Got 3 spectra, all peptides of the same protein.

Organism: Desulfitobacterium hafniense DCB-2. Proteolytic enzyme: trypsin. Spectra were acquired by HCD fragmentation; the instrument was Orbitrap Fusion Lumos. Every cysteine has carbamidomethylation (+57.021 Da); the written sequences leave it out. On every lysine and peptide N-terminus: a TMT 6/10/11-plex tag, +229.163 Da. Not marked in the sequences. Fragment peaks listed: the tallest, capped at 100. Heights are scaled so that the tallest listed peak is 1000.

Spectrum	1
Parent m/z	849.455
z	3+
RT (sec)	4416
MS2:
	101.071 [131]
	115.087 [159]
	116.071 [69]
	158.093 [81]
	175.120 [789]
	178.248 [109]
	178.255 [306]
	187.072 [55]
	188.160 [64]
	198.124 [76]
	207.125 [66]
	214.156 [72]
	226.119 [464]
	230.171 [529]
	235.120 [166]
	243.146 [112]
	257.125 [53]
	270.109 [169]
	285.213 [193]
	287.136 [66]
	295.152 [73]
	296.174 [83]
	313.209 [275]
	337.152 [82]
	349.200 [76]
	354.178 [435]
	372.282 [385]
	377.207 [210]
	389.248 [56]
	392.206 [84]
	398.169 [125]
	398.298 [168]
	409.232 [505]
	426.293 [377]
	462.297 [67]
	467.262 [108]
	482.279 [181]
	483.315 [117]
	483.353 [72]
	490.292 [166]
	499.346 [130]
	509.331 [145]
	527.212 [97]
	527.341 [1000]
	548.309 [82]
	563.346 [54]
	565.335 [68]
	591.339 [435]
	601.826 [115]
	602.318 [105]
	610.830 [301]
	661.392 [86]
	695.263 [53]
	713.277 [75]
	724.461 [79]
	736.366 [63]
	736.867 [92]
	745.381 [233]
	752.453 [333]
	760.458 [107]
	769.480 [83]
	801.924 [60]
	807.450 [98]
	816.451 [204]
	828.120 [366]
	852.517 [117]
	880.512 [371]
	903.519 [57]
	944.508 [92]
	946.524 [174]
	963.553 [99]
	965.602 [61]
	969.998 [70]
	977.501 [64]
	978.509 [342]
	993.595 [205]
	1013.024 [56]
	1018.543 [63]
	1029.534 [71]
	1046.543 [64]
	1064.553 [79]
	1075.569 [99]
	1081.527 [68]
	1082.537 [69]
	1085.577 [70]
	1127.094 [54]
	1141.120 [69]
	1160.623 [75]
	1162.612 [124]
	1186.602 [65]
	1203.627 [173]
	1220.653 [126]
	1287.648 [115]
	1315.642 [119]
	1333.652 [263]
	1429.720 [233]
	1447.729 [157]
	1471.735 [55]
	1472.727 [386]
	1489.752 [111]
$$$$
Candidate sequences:
- M(+15.99)ITPQQLPGDQEGEVLRPHR (prob. 0.99)
Ions assigned:
* 101.071 = imm Q
* 158.093 = y1-NH3
* 175.120 = y1
* 230.171 = whole tag
* 270.109 = PGD internal
* 295.152 = y2-NH3
* 354.178 = PQQ internal
* 377.207 = b1
* 389.248 = y6²⁺
* 392.206 = y3-NH3
* 398.169 = PGDQ internal
* 409.232 = y3
* 426.293 = b2-CH4SO
* 462.297 = a2
* 467.262 = PQQL internal
* 482.279 = y8²⁺
* 490.292 = b2
* 527.212 = PGDQE internal
* 527.341 = b3-CH4SO
* 548.309 = y4-NH3
* 563.346 = a3
* 565.335 = y4
* 591.339 = b3
* 601.826 = y10-H2O²⁺
* 602.318 = y10-NH3²⁺
* 610.830 = y10²⁺
* 661.392 = y5-NH3
* 736.867 = y13-NH3²⁺
* 745.381 = y13²⁺
* 752.453 = b5-CH4SO
* 760.458 = y6-NH3
* 801.924 = y14²⁺
* 816.451 = b5
* 828.120 = precursor-CH4SO³⁺
* 880.512 = b6-CH4SO
* 944.508 = b6
* 946.524 = y8-NH3
* 963.553 = y8
* 969.998 = y17-NH3²⁺
* 978.509 = y17²⁺
* 993.595 = b7-CH4SO
* 1075.569 = y9-NH3
* 1085.577 = y19²⁺
* 1203.627 = y10-NH3
* 1220.653 = y10
* 1471.735 = y13-H2O
* 1472.727 = y13-NH3
* 1489.752 = y13

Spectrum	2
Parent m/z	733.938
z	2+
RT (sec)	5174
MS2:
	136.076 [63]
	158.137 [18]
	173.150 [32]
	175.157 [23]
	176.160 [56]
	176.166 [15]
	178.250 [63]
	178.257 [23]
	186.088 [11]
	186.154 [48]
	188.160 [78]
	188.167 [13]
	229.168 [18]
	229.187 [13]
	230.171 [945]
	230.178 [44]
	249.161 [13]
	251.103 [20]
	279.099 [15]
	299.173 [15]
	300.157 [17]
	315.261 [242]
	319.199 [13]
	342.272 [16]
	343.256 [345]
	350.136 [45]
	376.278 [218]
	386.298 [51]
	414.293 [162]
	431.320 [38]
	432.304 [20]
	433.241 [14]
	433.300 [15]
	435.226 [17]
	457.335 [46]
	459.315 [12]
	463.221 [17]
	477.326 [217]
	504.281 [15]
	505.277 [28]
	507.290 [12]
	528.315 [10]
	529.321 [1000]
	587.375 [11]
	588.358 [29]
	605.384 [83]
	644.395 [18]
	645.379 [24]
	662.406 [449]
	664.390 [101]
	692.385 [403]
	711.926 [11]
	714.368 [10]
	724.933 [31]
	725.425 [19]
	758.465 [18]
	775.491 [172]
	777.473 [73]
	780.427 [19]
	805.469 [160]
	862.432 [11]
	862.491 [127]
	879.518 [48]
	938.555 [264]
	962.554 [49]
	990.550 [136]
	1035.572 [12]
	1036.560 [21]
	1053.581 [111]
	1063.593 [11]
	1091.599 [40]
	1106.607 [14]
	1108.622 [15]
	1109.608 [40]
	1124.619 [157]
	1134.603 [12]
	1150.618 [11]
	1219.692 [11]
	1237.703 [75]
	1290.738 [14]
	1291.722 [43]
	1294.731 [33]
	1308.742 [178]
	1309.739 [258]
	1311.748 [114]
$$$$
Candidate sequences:
- LADYIGQTK (prob. 0.99)
Ions assigned:
* 136.076 = imm Y
* 186.088 = GQ internal
* 230.171 = whole tag
* 251.103 = DY-CO internal
* 279.099 = DY internal
* 299.173 = IGQ internal
* 315.261 = a1
* 343.256 = b1
* 350.136 = ADY internal
* 376.278 = y1
* 386.298 = a2
* 414.293 = b2
* 459.315 = y2-H2O
* 463.221 = ADYI internal
* 477.326 = y2
* 529.321 = b3
* 587.375 = y3-H2O
* 588.358 = y3-NH3
* 605.384 = y3
* 644.395 = y4-H2O
* 645.379 = y4-NH3
* 662.406 = y4
* 664.390 = a4
* 692.385 = b4
* 724.933 = precursor-H2O²⁺
* 725.425 = precursor-NH3²⁺
* 758.465 = y5-NH3
* 775.491 = y5
* 777.473 = a5
* 805.469 = b5
* 862.491 = b6
* 938.555 = y6
* 962.554 = a7
* 990.550 = b7
* 1035.572 = y7-H2O
* 1036.560 = y7-NH3
* 1053.581 = y7
* 1091.599 = b8
* 1106.607 = y8-H2O
* 1124.619 = y8

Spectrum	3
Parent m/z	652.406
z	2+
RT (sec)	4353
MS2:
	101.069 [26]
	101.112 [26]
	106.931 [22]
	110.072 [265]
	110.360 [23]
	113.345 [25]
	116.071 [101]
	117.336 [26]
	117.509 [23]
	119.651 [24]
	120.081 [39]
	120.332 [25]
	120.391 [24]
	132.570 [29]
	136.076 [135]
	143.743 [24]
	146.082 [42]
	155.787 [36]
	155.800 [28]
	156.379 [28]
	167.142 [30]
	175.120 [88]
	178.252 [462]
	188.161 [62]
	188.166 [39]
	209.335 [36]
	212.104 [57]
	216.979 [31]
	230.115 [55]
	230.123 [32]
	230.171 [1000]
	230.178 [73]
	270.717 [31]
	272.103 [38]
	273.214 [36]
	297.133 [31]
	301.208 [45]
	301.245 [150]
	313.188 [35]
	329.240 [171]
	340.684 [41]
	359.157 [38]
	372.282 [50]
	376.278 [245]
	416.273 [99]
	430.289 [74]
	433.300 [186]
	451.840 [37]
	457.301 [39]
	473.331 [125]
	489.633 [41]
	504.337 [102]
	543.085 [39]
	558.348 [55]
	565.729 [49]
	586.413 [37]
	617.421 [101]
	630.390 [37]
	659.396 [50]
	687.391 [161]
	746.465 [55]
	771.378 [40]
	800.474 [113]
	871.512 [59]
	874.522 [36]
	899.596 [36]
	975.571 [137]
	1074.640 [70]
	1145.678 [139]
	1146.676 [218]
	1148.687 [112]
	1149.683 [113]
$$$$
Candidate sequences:
- VTQELAGK (prob. 0.99)
Ions assigned:
* 230.171 = whole tag
* 301.245 = a1
* 329.240 = b1
* 359.157 = TQE internal
* 376.278 = y1
* 416.273 = y2-NH3
* 430.289 = b2
* 433.300 = y2
* 504.337 = y3
* 558.348 = b3
* 617.421 = y4
* 659.396 = a4
* 687.391 = b4
* 746.465 = y5
* 800.474 = b5
* 871.512 = b6
* 874.522 = y6
* 975.571 = y7

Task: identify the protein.
Holliday junction branch migration complex subunit RuvB (ruvB, B8FQV5).

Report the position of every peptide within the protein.
MITPQQLPGDQEGEVLRPHR (5-24), LADYIGQTK (25-33), VTQELAGK (239-246).

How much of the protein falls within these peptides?
Out of 348 residues, 37; that is 11%.